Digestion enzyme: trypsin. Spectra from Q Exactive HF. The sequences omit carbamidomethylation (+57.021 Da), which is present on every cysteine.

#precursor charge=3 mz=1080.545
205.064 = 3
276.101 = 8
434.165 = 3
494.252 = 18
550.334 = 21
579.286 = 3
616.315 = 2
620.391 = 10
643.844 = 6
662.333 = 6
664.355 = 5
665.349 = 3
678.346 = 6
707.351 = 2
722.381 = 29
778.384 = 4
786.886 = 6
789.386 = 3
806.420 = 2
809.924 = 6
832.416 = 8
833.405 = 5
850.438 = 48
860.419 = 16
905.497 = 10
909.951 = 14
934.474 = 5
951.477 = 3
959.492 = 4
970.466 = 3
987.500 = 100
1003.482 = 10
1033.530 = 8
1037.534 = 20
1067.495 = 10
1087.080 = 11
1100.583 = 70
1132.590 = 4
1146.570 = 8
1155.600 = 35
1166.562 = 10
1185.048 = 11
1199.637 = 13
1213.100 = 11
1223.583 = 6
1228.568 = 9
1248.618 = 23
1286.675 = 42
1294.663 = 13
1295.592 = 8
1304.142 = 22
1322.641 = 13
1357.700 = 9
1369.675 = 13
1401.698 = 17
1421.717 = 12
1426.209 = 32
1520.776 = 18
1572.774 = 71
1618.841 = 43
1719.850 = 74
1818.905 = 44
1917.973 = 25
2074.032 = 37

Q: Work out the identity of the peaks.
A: y4 at 550.33, y5 at 665.35, y6 at 722.38, y7 at 850.44, y8 at 987.50, y8²⁺ at 494.25, y9 at 1100.58, y10 at 1199.64, y11 at 1286.68, y11²⁺ at 643.84, y12 at 1401.70, y14 at 1572.77, y14²⁺ at 786.89, y15 at 1719.85, y15²⁺ at 860.42, y16 at 1818.91, y16²⁺ at 909.95, y17 at 1917.97, y17²⁺ at 959.49, y19 at 2074.03, y19²⁺ at 1037.53, y20²⁺ at 1087.08, y21²⁺ at 1155.60, y22²⁺ at 1213.10, y23²⁺ at 1248.62, y26²⁺ at 1426.21, b2 at 205.06, b3 at 276.10, b6 at 616.32, b10 at 1067.50, b11 at 1166.56, b12 at 1223.58, b13 at 1322.64, b14 at 1421.72, b15 at 1520.78, y7-H2O at 832.42, y7-NH3 at 833.41, y8-NH3 at 970.47, y14-NH3²⁺ at 778.38, y24-NH3²⁺ at 1304.14, int. FGND at 434.17

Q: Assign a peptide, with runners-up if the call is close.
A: GM(+15.99)ALNLQADHVGVVVFGNDSVIHQGDLVYR
Conf.: firm, 98%

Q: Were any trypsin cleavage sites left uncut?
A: No, none.

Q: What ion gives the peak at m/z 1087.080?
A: For m/z 1087.080, the assignment is y20²⁺: the last 20 residues (VGVVVFGNDSVIHQGDLVYR), charge 2+.

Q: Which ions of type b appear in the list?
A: b2, b3, b6, b10, b11, b12, b13, b14 and b15.